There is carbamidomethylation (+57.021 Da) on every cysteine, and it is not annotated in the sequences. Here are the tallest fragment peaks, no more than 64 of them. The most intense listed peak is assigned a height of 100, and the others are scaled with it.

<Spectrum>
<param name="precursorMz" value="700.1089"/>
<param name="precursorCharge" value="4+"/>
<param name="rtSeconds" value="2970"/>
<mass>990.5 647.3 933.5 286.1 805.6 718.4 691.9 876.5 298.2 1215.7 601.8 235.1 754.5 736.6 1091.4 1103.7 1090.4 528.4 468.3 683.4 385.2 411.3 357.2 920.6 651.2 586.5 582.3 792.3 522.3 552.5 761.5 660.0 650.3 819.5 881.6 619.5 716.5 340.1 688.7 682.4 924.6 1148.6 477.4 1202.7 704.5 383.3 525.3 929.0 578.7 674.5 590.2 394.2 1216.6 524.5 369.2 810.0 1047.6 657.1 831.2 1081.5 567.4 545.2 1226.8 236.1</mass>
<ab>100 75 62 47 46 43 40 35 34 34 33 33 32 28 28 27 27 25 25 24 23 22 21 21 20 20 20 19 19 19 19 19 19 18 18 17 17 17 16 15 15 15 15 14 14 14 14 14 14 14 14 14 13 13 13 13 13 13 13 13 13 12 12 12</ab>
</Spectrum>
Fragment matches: 522.3 -> y4, 650.3 -> y5, 394.2 -> y6++, 1047.6 -> y8, 524.5 -> y8++, 1148.6 -> y9, 792.3 -> y13++, 1090.4 -> y19++, 805.6 -> y21+++, 286.1 -> b3, 385.2 -> b4, 716.5 -> b7, 1215.7 -> b12, 619.5 -> b6 or y16+++, 924.6 -> b18++ or b9-H2O, 1216.6 -> b12 isotope
Assignment: GVEVPHPLISAN[Deamidated]AHIITPYHQTMDR
Conf.: 75%

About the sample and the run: Taxon: Cutibacterium granulosum DSM 20700. The proteins underwent trypsin digestion. Run on Orbitrap Fusion Lumos, fragmented with CID. Low-resolution MS/MS; allow 0.5 m/z on fragment masses.